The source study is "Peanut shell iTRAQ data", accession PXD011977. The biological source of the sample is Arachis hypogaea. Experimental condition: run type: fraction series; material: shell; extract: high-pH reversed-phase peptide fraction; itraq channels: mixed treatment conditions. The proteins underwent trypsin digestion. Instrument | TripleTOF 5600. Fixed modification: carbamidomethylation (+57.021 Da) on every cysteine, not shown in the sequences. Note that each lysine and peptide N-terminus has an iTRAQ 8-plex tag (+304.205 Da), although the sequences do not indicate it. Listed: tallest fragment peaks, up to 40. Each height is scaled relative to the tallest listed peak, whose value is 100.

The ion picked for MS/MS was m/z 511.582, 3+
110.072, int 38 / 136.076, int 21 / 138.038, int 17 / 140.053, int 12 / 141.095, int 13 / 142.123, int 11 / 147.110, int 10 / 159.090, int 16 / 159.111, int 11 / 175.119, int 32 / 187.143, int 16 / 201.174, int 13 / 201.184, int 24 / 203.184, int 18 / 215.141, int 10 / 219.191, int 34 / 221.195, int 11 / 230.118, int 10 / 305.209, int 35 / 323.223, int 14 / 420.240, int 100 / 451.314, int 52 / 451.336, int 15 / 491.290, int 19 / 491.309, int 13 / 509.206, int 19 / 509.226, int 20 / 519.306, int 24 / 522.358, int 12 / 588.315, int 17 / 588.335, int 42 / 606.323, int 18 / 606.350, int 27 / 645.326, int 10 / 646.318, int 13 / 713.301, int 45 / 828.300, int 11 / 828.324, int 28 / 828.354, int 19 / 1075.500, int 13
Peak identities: y1+ (175.119), y4+ (509.206), y6+ (713.301), y7+ (828.324), b1+ (420.240), b2+ (519.306), b3+ (606.350), b3-H2O+ (588.335), a2+ (491.309), tag ion (305.209)
Interpretation: DVSVDGFCSSR - very strong, 99%
Chemical formula: C56[13C]7H101N18[15N]O23S | Share of listed intensity explained: 41%